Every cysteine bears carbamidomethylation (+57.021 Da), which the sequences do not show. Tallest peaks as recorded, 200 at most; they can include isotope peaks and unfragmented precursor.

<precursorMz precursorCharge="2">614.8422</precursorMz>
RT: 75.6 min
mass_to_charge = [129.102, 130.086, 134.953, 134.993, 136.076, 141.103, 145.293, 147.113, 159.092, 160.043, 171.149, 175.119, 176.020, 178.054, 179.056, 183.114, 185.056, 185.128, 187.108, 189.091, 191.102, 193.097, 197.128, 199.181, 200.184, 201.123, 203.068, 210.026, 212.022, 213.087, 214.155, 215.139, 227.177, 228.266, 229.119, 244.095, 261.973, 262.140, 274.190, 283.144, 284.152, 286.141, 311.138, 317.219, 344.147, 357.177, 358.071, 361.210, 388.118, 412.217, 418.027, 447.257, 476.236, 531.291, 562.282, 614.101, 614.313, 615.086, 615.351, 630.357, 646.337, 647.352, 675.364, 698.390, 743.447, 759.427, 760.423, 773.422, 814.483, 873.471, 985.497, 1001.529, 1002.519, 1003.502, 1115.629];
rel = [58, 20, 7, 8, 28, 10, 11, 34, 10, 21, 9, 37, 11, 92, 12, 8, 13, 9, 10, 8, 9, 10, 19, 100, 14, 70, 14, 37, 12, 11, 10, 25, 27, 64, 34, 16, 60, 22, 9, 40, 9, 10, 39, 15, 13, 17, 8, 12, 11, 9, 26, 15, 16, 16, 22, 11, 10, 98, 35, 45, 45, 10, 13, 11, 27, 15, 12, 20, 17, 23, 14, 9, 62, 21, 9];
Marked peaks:
- y1-H2O, 129.102
- y1-NH3, 130.086
- y1, 147.113
- a2, 199.181
- a2+i, 200.184
- b2, 227.177
- y2, 262.140
- int. GLD, 286.141
- int. IEN, 357.177
- y3, 361.210
- y4, 476.236
- y6, 646.337
- y7, 759.427
- y8, 873.471
- y9, 1002.519
Rank 1: IIENLGLDVDK
Conf.: 0.99
Mods: none | Molecular formula: C54H93N13O19 | Calculated mass: 1227.6711 Da | Error: -1.0 ppm | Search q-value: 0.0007 | Precursor neutral mass: 1227.670 Da | Order not shown by the fragments: G6-L7

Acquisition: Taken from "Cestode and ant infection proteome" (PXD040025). The sample was prepared from Temnothorax nylanderi. Enzymatic digestion was performed using trypsin. Recorded with HCD fragmentation (instrument: Q Exactive HF).